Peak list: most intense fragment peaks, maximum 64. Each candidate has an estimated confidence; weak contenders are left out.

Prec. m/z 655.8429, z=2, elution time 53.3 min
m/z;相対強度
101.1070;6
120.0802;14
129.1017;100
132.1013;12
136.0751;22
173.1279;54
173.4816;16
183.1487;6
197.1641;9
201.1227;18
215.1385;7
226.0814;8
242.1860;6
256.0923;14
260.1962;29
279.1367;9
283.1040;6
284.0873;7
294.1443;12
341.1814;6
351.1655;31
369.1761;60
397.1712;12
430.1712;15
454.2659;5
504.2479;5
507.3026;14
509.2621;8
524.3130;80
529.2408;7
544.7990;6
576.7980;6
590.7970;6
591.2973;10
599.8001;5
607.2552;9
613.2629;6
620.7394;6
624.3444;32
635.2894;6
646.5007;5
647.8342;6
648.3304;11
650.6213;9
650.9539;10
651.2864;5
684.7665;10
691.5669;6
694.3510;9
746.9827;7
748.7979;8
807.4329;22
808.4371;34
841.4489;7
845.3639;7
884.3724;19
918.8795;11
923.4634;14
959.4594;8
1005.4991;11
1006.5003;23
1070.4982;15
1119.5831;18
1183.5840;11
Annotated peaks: 132.1013 y1 +L, 694.3510 y5, 807.4329 y6 +L, 242.1860 b2 +KL, 504.2479 b4 +M(+15.99)D, 1005.4991 y8-CH4SO, 101.1070 a1, 136.0751 Imm-Y
First choice: KLM(+15.99)DLRNEYL
ID confidence: highly likely
Modified residues: oxidation on M3; Monoisotopic mass: 1309.6700 Da; Share of listed intensity explained: 9%; Bonds covered: 4 of 9; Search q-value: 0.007; Stretches of unproven order: K1-L2, M3-D4, R6-Y9

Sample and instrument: This one is from Homo sapiens. The study characterises the HLA class I immunopeptidome of an Ewing sarcoma cell line expressing HLA-A*02:01 to find presented epitopes of the tumour-associated antigen LOXHD1. Cells were analysed before and after interferon gamma exposure, and the eluted peptides were fractionated into pools before LC-MS. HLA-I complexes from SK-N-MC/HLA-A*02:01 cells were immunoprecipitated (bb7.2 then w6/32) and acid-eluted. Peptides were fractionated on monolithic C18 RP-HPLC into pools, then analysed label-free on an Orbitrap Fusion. Experimental condition: run type: fraction series; strain: SK-N-MC expressing HLA-A*02:01; material: cells; health: Ewing sarcoma; treatment: interferon gamma; dose: 100 IU/mL; time: 24 h; extract: HLA class I peptides (bb7.2 immunoprecipitation); fraction: 2. Sample preparation did not include digestion with a protease. Instrument: Orbitrap Fusion; fragmentation: HCD.